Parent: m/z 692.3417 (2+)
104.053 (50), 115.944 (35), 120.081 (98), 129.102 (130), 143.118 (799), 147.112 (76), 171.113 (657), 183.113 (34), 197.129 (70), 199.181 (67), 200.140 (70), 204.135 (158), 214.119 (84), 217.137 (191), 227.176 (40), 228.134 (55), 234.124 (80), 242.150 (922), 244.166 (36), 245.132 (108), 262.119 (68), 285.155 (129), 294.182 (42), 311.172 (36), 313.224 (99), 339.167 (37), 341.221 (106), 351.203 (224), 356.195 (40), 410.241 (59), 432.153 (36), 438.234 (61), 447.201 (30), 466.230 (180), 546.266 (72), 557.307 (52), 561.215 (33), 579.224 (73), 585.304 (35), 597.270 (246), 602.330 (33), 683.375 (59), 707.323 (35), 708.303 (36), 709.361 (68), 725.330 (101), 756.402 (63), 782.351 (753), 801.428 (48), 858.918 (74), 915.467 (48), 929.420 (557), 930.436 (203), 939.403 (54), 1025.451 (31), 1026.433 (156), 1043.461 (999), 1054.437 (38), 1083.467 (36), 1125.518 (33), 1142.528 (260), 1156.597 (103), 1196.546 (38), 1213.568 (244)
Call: GIAVNFGQMDFGK
Estimated confidence: 99%
Alternatives: none in contention
Elemental formula: C62H94N16O18S; Precursor mass error: +2.6 ppm; Matched intensity: 79%; Protein match: Energy transducer TonB (Celly_2041, F0RDV2); Protein positions: 42-54; Species: Cellulophaga lytica; Residues whose order the peaks leave open: G1-I2
Peak labels:
104.053 50 immonium M
115.944 35 unassigned
120.081 98 immonium F
129.102 130 y1-H2O+
143.118 799 a2+
147.112 76 y1+
171.113 657 b2+
183.113 34 unassigned
197.129 70 unassigned
199.181 67 unassigned
200.140 70 unassigned
204.135 158 y2+
214.119 84 int VN
217.137 191 unassigned
227.176 40 unassigned
228.134 55 unassigned
234.124 80 int NF-CO
242.150 922 b3+
244.166 36 unassigned
245.132 108 unassigned
262.119 68 int NF
285.155 129 int AVN
294.182 42 unassigned
311.172 36 unassigned
313.224 99 a4+
339.167 37 unassigned
341.221 106 b4+
351.203 224 y3+
356.195 40 unassigned
410.241 59 unassigned
432.153 36 int GQMD
438.234 61 b5-NH3+
447.201 30 int NFGQ
466.230 180 y4+
546.266 72 unassigned
557.307 52 unassigned
561.215 33 unassigned
579.224 73 unassigned
585.304 35 b6-NH3+
597.270 246 y5+
602.330 33 b6+
683.375 59 unassigned
707.323 35 y6-H2O+
708.303 36 y6-NH3+
709.361 68 unassigned
725.330 101 y6+
756.402 63 unassigned
782.351 753 y7+
801.428 48 unassigned
858.918 74 unassigned
915.467 48 unassigned
929.420 557 y8+
930.436 203 unassigned
939.403 54 unassigned
1025.451 31 y9-H2O+
1026.433 156 y9-NH3+
1043.461 999 y9+
1054.437 38 unassigned
1083.467 36 unassigned
1125.518 33 unassigned
1142.528 260 y10+
1156.597 103 unassigned
1196.546 38 y11-NH3+
1213.568 244 y11+

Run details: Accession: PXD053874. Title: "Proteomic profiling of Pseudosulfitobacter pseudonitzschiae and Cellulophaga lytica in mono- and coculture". The study's record names Cellulophaga lytica and Pseudosulfitobacter pseudonitzschiae. Conditions of this sample: material: cells from agar colonies; medium: RMAR agar (1.2% agar). Digestion enzyme: trypsin. Spectra were acquired by HCD fragmentation; the instrument was Orbitrap Exploris 480.